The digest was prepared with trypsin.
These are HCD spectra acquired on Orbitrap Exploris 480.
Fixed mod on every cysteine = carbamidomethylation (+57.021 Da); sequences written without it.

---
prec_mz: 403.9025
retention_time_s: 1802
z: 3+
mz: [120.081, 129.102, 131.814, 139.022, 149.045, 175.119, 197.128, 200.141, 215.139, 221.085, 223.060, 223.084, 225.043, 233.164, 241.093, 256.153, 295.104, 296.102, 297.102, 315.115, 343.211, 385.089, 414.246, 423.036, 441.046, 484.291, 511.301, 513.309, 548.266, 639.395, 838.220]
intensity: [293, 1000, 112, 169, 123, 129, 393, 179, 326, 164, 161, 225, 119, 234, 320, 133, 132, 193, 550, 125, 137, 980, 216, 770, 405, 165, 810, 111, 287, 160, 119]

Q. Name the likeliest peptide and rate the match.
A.
* EIEAKKPAAPR (0.99)

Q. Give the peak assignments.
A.
  511.301 y5
  215.139 a2
  414.246 y4
  484.291 y9^2
  639.395 y6
  343.211 y3
  256.153 y5^2
  175.119 y1